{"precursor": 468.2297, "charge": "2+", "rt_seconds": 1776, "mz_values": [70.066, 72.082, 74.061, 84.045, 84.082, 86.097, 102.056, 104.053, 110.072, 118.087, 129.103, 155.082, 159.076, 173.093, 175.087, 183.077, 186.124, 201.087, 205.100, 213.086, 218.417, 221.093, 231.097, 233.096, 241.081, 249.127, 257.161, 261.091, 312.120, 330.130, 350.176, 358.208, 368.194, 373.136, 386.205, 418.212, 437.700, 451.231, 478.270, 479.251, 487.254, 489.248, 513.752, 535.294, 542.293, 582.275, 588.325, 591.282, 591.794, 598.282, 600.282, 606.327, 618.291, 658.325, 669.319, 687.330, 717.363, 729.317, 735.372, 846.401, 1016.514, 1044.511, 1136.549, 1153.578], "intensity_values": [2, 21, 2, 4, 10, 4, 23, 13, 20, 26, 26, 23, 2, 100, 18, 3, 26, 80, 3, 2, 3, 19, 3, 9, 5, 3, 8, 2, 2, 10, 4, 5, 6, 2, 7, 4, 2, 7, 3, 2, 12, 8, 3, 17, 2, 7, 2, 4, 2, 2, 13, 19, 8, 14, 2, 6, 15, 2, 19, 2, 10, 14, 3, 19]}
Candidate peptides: {"AEEAGKTMV": "firm, 99%"}
Calculated mass: 934.4430 Da | Backbone bonds with an ion: 7 of 8 | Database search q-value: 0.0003 | Source protein: Nucleolar pre-ribosomal-associated protein 1 (URB1, O60287) | Taxon: Homo sapiens | Observed mass: 934.445 Da | Residues the ladder does not order: A1-E2
Peaks accounted for:
imm(V): 72.082
imm(T): 74.061
imm(E-H2O): 84.045
imm(K-NH3): 84.082
imm(E): 102.056
imm(M): 104.053
y1: 118.087
a2: 173.093
b2-H2O: 183.077
internal GK: 186.124
b2: 201.087
internal TM-CO: 205.100
internal TM: 233.096
y2: 249.127
internal AGK: 257.161
b3-H2O: 312.120
b3: 330.130
y3: 350.176
internal AGKT: 358.208
y7++: 368.194
internal EAGK: 386.205
internal GKTM: 418.212
y4: 478.270
y5: 535.294
y6-H2O: 588.325
y6: 606.327
b7-H2O: 669.319
b7: 687.330
y7-H2O: 717.363
y7: 735.372
y8-H2O: 846.401

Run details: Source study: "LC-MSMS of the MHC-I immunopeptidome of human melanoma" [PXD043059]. Species sampled: Homo sapiens. The sample: extract: MHC class I immunoprecipitated peptides. The peptides were measured without protease digestion. The spectra were recorded on orbitrap.